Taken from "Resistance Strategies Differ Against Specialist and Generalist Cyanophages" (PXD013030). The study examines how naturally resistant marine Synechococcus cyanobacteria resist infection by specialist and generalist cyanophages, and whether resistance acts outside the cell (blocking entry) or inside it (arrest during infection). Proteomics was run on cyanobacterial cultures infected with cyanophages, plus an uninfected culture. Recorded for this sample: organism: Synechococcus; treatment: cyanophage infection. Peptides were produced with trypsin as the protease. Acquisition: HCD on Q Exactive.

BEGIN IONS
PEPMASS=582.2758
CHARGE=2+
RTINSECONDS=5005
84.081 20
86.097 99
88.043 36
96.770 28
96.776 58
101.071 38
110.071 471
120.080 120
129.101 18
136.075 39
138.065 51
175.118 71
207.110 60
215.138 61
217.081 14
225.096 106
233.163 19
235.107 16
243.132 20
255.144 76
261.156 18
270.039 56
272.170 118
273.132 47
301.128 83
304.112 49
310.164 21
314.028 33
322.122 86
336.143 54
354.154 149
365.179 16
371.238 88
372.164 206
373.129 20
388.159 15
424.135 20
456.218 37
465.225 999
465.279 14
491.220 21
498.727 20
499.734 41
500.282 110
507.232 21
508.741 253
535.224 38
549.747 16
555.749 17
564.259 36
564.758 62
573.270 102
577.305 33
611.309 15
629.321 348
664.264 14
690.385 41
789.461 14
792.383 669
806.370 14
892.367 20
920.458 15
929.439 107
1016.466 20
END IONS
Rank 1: FSHYEEVPR
Probability correct: 99%
Also possible: nothing close
Molecular formula: C53H74N14O16 | Error: -3.2 ppm | Precursor neutral mass: 1162.537 Da | Termini: one end was not made by the enzyme
Peak annotations:
175.118: y1
272.170: y2
371.238: y3
500.282: y4
629.321: y5
792.383: y6
929.439: y7
465.225: y7++
1016.466: y8
508.741: y8++
235.107: b2
372.164: b3
535.224: b4
664.264: b5
255.144: y2-NH3
611.309: y5-H2O
456.218: y7-H2O++
499.734: y8-H2O++
354.154: b3-H2O
207.110: a2
507.232: a4
573.270: precursor-H2O++
225.096: internal-SH
273.132: internal-HY-CO
301.128: internal-HY
388.159: internal-SHY
110.071: immonium H
120.080: immonium F
136.075: immonium Y